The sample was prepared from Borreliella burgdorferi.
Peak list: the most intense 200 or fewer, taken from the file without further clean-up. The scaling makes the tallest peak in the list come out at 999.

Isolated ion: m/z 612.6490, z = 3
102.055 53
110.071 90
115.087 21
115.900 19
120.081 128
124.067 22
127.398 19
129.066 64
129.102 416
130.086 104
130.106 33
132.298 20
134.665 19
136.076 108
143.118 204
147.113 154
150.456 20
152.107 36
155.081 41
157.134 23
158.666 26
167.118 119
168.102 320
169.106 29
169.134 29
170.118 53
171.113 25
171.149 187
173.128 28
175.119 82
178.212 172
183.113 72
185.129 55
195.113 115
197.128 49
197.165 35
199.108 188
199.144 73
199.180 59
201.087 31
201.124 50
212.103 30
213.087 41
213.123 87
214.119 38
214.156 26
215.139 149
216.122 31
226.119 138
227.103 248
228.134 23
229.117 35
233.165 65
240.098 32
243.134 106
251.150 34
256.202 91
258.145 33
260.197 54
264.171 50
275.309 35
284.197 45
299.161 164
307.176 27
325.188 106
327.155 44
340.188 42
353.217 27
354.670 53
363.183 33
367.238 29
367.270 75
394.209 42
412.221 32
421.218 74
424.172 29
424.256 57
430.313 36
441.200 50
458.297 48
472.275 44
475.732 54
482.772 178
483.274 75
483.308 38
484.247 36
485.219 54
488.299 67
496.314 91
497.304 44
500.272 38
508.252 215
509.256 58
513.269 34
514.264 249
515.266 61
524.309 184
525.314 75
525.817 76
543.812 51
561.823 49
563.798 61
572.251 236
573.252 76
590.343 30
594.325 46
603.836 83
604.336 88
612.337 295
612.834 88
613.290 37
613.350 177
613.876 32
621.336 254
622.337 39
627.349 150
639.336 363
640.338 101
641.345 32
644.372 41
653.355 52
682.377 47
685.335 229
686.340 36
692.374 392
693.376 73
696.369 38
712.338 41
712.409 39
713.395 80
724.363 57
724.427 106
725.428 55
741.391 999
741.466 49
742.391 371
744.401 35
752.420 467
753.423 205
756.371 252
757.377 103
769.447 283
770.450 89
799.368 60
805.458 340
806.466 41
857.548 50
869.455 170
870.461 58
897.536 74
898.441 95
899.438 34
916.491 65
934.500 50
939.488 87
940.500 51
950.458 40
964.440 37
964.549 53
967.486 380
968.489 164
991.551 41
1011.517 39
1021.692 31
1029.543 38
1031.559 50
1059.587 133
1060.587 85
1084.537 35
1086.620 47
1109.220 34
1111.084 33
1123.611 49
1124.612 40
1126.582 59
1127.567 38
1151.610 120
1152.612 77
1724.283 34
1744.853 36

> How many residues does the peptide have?
It contains 15 residues.

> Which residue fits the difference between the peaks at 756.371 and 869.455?
That is a gap of 113.084, so it matches leucine or isoleucine (L/I) (residue mass 113.084).

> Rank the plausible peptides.
RLEDLNPELAISYM[Oxidation]R (prob. 0.99)

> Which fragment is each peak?
102.055 (immonium E) | 136.076 (immonium Y) | 175.119 (y1) | 325.188 (internal LNP) | 340.188 (internal PEL) | 421.218 (y3-CH4SO) | 475.732 (b8-NH3 2+) | 484.247 (b8 2+) | 485.219 (y3) | 508.252 (y4-CH4SO) | 509.256 (y4-CH4SO isotope) | 514.264 (b4) | 515.266 (b4 isotope) | 524.309 (internal PELAI) | 525.314 (internal PELAI isotope) | 572.251 (y4) | 573.252 (y4 isotope) | 621.336 (y5-CH4SO) | 622.337 (y5-CH4SO isotope) | 627.349 (b5) | 685.335 (y5) | 686.340 (y5 isotope) | 692.374 (y6-CH4SO) | 693.376 (y6-CH4SO isotope) | 713.395 (a6) | 724.363 (b6-NH3) | 741.391 (b6) | 742.391 (b6 isotope) | 756.371 (y6) | 757.377 (y6 isotope) | 805.458 (y7-CH4SO) | 806.466 (y7-CH4SO isotope) | 869.455 (y7) | 870.461 (y7 isotope) | 934.500 (y8-CH4SO) | 939.488 (a8) | 940.500 (a8 isotope) | 950.458 (b8-NH3) | 967.486 (b8) | 968.489 (b8 isotope) | 1031.559 (y9-CH4SO) | 1123.611 (a10) | 1124.612 (a10 isotope) | 1151.610 (b10) | 1152.612 (b10 isotope)

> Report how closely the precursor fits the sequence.
We calculate m/z 612.6489, so the error is +0.2 ppm.

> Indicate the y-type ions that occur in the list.
y1, y3, y4, y5, y6 and y7.